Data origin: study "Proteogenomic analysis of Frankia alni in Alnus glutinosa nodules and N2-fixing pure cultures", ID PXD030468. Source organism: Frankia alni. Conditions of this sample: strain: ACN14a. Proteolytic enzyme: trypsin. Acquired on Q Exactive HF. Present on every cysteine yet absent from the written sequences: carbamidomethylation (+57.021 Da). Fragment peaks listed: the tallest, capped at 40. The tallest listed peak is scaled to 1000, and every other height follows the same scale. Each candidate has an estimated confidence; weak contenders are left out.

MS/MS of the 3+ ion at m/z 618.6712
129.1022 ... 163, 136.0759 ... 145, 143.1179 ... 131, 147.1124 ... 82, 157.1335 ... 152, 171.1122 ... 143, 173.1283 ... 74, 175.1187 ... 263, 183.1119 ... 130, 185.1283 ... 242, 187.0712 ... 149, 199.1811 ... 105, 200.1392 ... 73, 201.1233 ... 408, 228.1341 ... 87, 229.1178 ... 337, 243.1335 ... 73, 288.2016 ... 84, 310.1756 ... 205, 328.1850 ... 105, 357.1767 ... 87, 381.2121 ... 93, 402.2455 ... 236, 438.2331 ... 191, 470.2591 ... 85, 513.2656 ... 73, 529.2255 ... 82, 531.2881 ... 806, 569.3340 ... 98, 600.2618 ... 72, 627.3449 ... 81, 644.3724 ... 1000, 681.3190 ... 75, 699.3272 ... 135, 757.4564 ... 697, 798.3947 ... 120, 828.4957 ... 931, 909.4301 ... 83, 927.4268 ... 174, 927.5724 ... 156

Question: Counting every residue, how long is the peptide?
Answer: Its length is 18 residues.

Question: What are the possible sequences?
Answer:
- EVVAGLGDGEVALLENLR (high)

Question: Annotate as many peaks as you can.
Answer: 143.1179: int(VA-CO) | 157.1335: int(AL-CO) | 171.1122: int(VA) | 175.1187: y1 | 185.1283: int(AL) | 187.0712: int(GE) | 200.1392: int(NL-CO) | 201.1233: a2 | 228.1341: int(NL) | 229.1178: b2 | 243.1335: int(LE) | 288.2016: y2 | 310.1756: b3-H2O | 328.1850: b3 | 357.1767: int(LEN) | 381.2121: b4-H2O | 402.2455: y3 | 438.2331: b5-H2O | 470.2591: int(LLEN) | 531.2881: y4 | 569.3340: b6 | 627.3449: y5-NH3 | 644.3724: y5 | 757.4564: y6 | 798.3947: b9 | 828.4957: y7 | 909.4301: b10-H2O | 927.4268: b10 | 927.5724: y8

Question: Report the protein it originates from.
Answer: Phosphoglycerate kinase (pgk, Q0RH06), residues 107 to 124.

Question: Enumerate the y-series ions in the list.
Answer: y1, y2, y3, y4, y5, y6, y7 and y8.

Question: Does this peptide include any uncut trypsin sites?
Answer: It has none.